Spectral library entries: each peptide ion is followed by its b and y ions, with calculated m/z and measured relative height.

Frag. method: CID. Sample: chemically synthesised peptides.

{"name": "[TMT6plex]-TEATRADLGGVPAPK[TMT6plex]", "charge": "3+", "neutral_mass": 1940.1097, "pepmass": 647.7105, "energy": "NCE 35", "peaks": [[237.168, 4, "y2^2"], [321.213, 3, "y4^2"], [331.218, 2, "b1"], [376.276, 8, "y1"], [394.727, 5, "b5^2"], [430.245, 1, "b6^2"], [460.260, 6, "b2"], [473.328, 100, "y2"], [484.311, 2, "y8^2"], [487.759, 63, "b7^2"], [531.298, 3, "b3"], [544.366, 11, "y3"], [572.812, 6, "b9^2"], [601.322, 39, "b10^2"], [632.345, 3, "b4"], [641.418, 15, "y4"], [650.857, 11, "b11^2"], [699.383, 11, "b12^2"], [705.917, 2, "y12^2"], [734.901, 20, "b13^2"], [740.487, 3, "y5"], [741.435, 12, "y13^2"], [783.428, 1, "b14^2"], [797.508, 3, "y6"], [805.957, 7, "y14^2"], [854.530, 5, "y7"], [967.614, 17, "y8"], [974.510, 2, "b7"], [1144.616, 1, "b9"], [1201.637, 5, "b10"], [1300.706, 13, "b11"], [1468.796, 2, "b13"]]}

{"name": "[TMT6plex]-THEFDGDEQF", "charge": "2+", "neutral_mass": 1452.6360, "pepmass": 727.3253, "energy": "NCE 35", "peaks": [[294.145, 3, "y2"], [331.218, 1, "b1"], [423.187, 1, "y3"], [430.211, 7, "b5^2"], [458.722, 1, "b6^2"], [468.277, 6, "b2"], [516.235, 58, "b7^2"], [580.757, 33, "b8^2"], [595.236, 2, "y5"], [597.319, 12, "b3"], [644.786, 100, "b9^2"], [710.263, 4, "y6"], [744.388, 11, "b4"], [857.331, 4, "y7"], [859.415, 19, "b5"], [916.436, 5, "b6"], [986.374, 1, "y8"], [1031.463, 18, "b7"], [1160.506, 23, "b8"]]}

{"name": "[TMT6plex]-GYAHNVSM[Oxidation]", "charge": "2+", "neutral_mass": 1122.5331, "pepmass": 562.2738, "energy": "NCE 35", "peaks": [[166.053, 4, "y1"], [253.085, 25, "y2"], [329.679, 15, "b4^2"], [352.154, 4, "y3"], [386.701, 100, "b5^2"], [436.235, 88, "b6^2"], [450.255, 2, "b2"], [466.197, 9, "y4"], [479.751, 76, "b7^2"], [521.292, 26, "b3"], [603.255, 4, "y5"], [658.351, 25, "b4"], [674.293, 1, "y6"], [772.394, 17, "b5"], [871.462, 43, "b6"], [958.494, 7, "b7"]]}

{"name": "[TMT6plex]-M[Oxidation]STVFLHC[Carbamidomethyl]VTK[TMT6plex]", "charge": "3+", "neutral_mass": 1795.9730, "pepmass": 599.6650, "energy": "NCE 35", "peaks": [[376.276, 29, "y1"], [377.206, 9, "b1"], [437.244, 62, "y5^2"], [464.238, 3, "b2"], [477.323, 82, "y2"], [493.786, 9, "y6^2"], [531.286, 59, "b7^2"], [565.285, 21, "b3"], [567.321, 21, "y7^2"], [576.392, 71, "y3"], [611.302, 41, "b8^2"], [616.855, 3, "y8^2"], [660.836, 32, "b9^2"], [664.354, 18, "b4"], [711.360, 15, "b10^2"], [736.422, 100, "y4"], [811.422, 32, "b5"], [873.481, 15, "y5"], [924.506, 74, "b6"], [1061.565, 3, "b7"]]}

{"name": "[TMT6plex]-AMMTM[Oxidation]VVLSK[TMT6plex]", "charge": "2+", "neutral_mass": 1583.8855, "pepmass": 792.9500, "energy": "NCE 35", "peaks": [[301.207, 33, "b1"], [376.276, 58, "y1"], [432.248, 50, "b2"], [463.308, 83, "y2"], [563.288, 42, "b3"], [576.392, 100, "y3"], [577.330, 33, "y8^2"], [664.336, 33, "b4"], [675.460, 83, "y4"], [774.529, 58, "y5"], [811.371, 25, "b5"], [910.440, 33, "b6"], [921.564, 8, "y6"], [1009.508, 42, "b7"], [1022.612, 17, "y7"], [1122.592, 33, "b8"], [1153.652, 17, "y8"], [1209.624, 17, "b9"], [1284.693, 17, "y9"]]}

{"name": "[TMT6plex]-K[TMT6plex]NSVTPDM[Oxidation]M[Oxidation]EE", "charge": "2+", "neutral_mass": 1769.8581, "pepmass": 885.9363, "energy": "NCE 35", "peaks": [[424.138, 7, "y3"], [494.813, 7, "b5^2"], [571.174, 11, "y4"], [587.428, 11, "b1"], [600.853, 100, "b7^2"], [674.371, 20, "b8^2"], [686.201, 4, "y5"], [701.471, 15, "b2"], [747.888, 24, "b9^2"], [783.254, 46, "y6"], [788.503, 17, "b3"], [812.410, 65, "b10^2"], [887.571, 9, "b4"], [983.370, 2, "y8"], [988.619, 87, "b5"], [1184.445, 2, "y10"], [1200.699, 33, "b7"], [1347.734, 2, "b8"]]}

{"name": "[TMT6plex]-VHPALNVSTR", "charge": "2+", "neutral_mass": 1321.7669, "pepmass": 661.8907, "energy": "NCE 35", "peaks": [[276.167, 2, "y2"], [288.659, 1, "y5^2"], [329.239, 44, "b1"], [345.201, 1, "y6^2"], [363.199, 2, "y3"], [374.239, 2, "b5^2"], [429.246, 5, "y8^2"], [431.261, 11, "b6^2"], [462.267, 3, "y4"], [466.298, 65, "b2"], [480.795, 10, "b7^2"], [497.775, 12, "y9^2"], [524.311, 3, "b8^2"], [563.350, 2, "b3"], [574.835, 3, "b9^2"], [576.310, 6, "y5"], [634.387, 7, "b4"], [689.394, 6, "y6"], [747.471, 4, "b5"], [760.431, 8, "y7"], [857.484, 100, "y8"], [861.514, 4, "b6"], [960.583, 6, "b7"], [994.543, 76, "y9"], [1047.615, 2, "b8"], [1148.662, 5, "b9"]]}

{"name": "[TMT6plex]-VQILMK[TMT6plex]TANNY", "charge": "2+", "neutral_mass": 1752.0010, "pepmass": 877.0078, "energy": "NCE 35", "peaks": [[329.239, 17, "b1"], [457.297, 15, "b2"], [570.381, 12, "b3"], [582.252, 1, "y5"], [586.385, 16, "b6^2"], [636.909, 16, "b7^2"], [672.428, 18, "b8^2"], [683.465, 18, "b4"], [729.449, 41, "b9^2"], [786.471, 100, "b10^2"], [814.506, 9, "b5"], [939.510, 12, "y6"], [1070.550, 21, "y7"], [1171.764, 6, "b6"], [1183.634, 16, "y8"], [1272.811, 2, "b7"], [1296.718, 8, "y9"], [1343.849, 2, "b8"], [1424.777, 18, "y10"]]}

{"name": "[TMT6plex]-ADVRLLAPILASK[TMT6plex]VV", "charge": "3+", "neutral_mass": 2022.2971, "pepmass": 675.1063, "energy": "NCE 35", "peaks": [[301.207, 4, "b1"], [336.206, 4, "b4^2"], [392.748, 2, "b5^2"], [416.234, 30, "b2"], [449.290, 5, "b6^2"], [484.808, 7, "b7^2"], [515.303, 1, "b3"], [528.355, 3, "y8^2"], [533.335, 8, "b8^2"], [563.873, 1, "y9^2"], [574.413, 6, "y3"], [589.877, 14, "b9^2"], [620.416, 2, "y10^2"], [646.419, 13, "b10^2"], [661.445, 12, "y4"], [681.937, 2, "b11^2"], [725.453, 4, "b12^2"], [732.482, 11, "y5"], [755.008, 3, "y12^2"], [784.488, 1, "b5"], [804.542, 100, "y13^2"], [845.566, 7, "y6"], [862.056, 2, "y14^2"], [897.572, 4, "b6"], [904.082, 1, "b13^2"], [953.616, 1, "b14^2"], [958.650, 1, "y7"], [968.609, 3, "b7"], [1055.703, 6, "y8"], [1126.740, 2, "y9"], [1178.746, 1, "b9"], [1352.908, 1, "y11"]]}

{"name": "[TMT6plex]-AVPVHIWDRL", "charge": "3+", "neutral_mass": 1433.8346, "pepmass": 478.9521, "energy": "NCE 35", "peaks": [[288.203, 8, "y2"], [301.207, 2, "b1"], [351.700, 2, "y5^2"], [367.232, 100, "b5^2"], [400.276, 17, "b2"], [403.230, 7, "y3"], [420.230, 48, "y6^2"], [423.774, 27, "b6^2"], [497.328, 2, "b3"], [516.813, 3, "b7^2"], [518.290, 2, "y8^2"], [574.327, 9, "b8^2"], [589.309, 76, "y4"], [596.397, 96, "b4"], [652.377, 1, "b9^2"], [702.393, 67, "y5"], [733.456, 5, "b5"], [839.452, 6, "y6"]]}

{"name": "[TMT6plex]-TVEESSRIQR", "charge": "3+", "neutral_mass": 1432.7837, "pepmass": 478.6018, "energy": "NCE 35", "peaks": [[175.119, 18, "y1"], [286.685, 5, "y4^2"], [303.178, 10, "y2"], [330.201, 4, "y5^2"], [331.218, 8, "b1"], [373.717, 100, "y6^2"], [416.262, 19, "y3"], [430.286, 25, "b2"], [438.238, 87, "y7^2"], [502.760, 2, "y8^2"], [509.772, 24, "b7^2"], [552.294, 12, "y9^2"], [559.329, 58, "b3"], [566.314, 11, "b8^2"], [572.363, 4, "y4"], [630.343, 62, "b9^2"], [688.371, 40, "b4"], [775.404, 4, "b5"], [862.436, 2, "b6"]]}